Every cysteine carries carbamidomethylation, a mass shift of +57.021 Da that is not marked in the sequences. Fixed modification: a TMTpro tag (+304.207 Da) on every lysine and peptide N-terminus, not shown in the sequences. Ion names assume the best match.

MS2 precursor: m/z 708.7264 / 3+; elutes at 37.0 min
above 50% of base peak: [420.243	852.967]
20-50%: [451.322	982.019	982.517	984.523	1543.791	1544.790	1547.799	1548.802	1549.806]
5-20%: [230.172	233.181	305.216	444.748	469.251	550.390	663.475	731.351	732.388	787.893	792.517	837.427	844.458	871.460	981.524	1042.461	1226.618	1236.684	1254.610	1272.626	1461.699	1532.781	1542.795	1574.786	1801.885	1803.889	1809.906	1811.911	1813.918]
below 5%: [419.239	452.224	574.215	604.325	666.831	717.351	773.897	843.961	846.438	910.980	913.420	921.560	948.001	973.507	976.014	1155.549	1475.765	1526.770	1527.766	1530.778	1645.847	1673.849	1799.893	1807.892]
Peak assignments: 451.322: y1 +K, 550.390: y2 +V, 663.475: y3 +I, 792.517: y4 +E, 921.560: y5 +E, 1236.684: y8 +PSM, 852.967: y12(2+), 420.243: b1 +D, 604.325: b3 +PS, 732.388: b4 +Q, 444.748: b5(2+) +R, 666.831: b9(2+), 1461.699: b10 +E, 731.351: b10(2+), 1574.786: b11 +I, 787.893: b11(2+), 1673.849: b12 +V, 837.427: b12(2+), 843.961: y12-H2O(2+), 844.458: y12-NH3(2+), 871.460: b5-NH3, 1645.847: a12, 469.251: int. PSQR, 574.215: int. PSMEE, 305.216: intact tag
Candidate sequences:
1. DPSQRPSMEEIVK (near certain)
Calculated monoisotopic mass: 2123.1542 Da; Error: +1.5 ppm; Matched intensity: 47%; Cleavages seen: 9 of 12; Taxon: Homo sapiens; Neutral mass: 2123.157 Da; Order not shown by the fragments: P2-S3, P6-M8

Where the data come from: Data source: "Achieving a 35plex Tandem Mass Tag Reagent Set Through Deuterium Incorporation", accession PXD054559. The sample was sourced from Homo sapiens. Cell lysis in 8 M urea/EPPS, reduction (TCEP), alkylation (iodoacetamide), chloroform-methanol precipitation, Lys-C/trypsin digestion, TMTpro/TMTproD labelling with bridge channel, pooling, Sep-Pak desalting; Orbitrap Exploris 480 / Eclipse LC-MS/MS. Recorded for this sample: material: cells. The protease here was trypsin. Fragment ions were generated by HCD.